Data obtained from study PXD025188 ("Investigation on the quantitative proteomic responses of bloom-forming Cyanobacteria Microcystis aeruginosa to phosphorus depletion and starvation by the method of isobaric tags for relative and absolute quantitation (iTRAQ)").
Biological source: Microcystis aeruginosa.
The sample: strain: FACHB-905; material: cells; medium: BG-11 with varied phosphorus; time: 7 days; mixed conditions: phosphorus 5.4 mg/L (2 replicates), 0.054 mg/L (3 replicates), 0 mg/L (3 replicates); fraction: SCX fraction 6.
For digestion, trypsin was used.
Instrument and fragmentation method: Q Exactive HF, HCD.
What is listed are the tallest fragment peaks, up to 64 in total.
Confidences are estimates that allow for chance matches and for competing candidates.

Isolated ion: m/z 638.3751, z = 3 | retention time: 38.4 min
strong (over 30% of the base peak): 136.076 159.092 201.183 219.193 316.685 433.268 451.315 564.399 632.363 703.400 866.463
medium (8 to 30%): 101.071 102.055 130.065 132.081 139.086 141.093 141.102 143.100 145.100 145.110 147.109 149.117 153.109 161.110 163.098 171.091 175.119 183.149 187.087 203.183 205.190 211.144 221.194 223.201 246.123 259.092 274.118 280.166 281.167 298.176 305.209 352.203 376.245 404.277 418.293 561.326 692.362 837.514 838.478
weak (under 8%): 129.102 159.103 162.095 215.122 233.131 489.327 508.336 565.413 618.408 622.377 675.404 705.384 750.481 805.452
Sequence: (+304.21)-QQAAYPLSWLK(+304.21)
Conf.: 0.99
PTMs: an iTRAQ 8-plex tag on the N-terminus and an iTRAQ 8-plex tag on K11
Calculated monoisotopic mass: 1912.1032 Da
Mass error: +0.1 ppm
Species: Microcystis aeruginosa
Fragment annotation: immonium Q (101.07); immonium Y (136.08); immonium W (159.09); int(PL-CO) (183.15); int(PL) (211.14); int(SW-CO) (246.12); int(SW) (274.12); int(PLS-H2O) (280.17); int(PLS) (298.18); cleaved tag (305.21); b1 (433.27); y1 (451.32); b2 (561.33); y2 (564.40); b3 (632.36); a4 (675.40); b4 (703.40); y3 (750.48); y4 (837.51); b5 (866.46)